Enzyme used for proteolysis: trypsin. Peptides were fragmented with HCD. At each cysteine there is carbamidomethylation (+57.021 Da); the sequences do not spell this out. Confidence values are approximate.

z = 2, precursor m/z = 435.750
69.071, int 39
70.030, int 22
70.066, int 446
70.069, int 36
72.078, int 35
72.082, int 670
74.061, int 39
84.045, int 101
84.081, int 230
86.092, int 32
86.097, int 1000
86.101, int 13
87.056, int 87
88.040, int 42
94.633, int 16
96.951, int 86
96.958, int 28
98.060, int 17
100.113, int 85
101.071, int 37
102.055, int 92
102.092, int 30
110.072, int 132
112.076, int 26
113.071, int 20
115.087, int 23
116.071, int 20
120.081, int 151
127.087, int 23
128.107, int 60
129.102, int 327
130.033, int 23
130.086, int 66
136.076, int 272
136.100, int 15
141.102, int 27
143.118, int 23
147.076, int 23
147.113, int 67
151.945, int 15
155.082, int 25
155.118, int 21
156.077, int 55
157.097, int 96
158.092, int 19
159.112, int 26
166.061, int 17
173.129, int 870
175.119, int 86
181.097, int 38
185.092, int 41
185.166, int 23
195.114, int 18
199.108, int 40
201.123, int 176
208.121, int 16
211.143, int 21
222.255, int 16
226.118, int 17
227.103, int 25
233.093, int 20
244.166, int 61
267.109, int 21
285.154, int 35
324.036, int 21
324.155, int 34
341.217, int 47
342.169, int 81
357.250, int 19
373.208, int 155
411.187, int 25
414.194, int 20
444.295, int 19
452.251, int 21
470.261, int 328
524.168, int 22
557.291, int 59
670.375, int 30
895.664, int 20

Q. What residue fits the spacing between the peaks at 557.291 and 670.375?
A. Gap of 113.084 observed, consistent with residue mass 113.084 for leucine or isoleucine (L/I).

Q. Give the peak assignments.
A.
y1 147.113
y3 373.208
y4 470.261
y5 557.291
y6 670.375
b2 201.123
y1-H2O 129.102
y1-NH3 130.086
y4-H2O 452.251
a1 74.061
a2 173.129
SP-CO internal 157.097
SP internal 185.092
PP internal 195.114
PE-CO internal 199.108
PE internal 227.103
PPE internal 324.155
SPPE internal 411.187
immonium P 70.066
immonium V 72.082
immonium E-H2O 84.045
immonium K-NH3 84.081
immonium L/I 86.097
immonium E 102.055

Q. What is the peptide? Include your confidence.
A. TVLSPPEK [95%]

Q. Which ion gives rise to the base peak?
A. That peak, m/z 86.097, is immonium L/I: the immonium ion of leucine or isoleucine.